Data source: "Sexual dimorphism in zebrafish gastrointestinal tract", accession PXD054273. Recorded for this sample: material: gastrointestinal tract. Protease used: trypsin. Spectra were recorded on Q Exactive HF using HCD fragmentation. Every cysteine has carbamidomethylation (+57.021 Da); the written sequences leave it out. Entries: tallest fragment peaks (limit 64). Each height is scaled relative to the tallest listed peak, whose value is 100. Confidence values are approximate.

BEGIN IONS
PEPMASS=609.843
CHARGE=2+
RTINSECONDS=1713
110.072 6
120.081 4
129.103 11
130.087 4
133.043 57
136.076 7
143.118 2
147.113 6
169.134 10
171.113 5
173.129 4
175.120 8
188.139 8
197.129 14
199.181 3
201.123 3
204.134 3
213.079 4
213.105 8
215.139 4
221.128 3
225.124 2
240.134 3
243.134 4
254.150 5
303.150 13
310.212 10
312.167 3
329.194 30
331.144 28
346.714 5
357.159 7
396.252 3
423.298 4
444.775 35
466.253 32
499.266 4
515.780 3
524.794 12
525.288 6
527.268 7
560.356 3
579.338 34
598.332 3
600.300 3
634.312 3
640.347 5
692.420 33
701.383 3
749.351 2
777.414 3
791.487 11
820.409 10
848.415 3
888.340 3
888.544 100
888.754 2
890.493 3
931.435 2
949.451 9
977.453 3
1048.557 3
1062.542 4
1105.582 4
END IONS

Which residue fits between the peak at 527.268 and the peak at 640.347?
The interval measures 113.079 and matches leucine or isoleucine (L/I), residue mass 113.084.

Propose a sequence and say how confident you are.
LGCPVIIHPGR (prob. 99%)

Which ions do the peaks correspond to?
immonium H (110.072) | immonium C(cam) (133.043) | a2 (143.118) | int PV-CO (169.134) | b2 (171.113) | y1 (175.120) | int PV (197.129) | a3 (303.150) | int PVI (310.212) | y3-NH3 (312.167) | y3 (329.194) | b3 (331.144) | y6^2 (346.714) | int CPV (357.159) | y7^2 (396.252) | int PVII (423.298) | y8^2 (444.775) | y4 (466.253) | y9^2 (524.794) | b5 (527.268) | int PVIIH (560.356) | y5 (579.338) | b6 (640.347) | y6 (692.420) | y7 (791.487) | y8 (888.544) | b8 (890.493)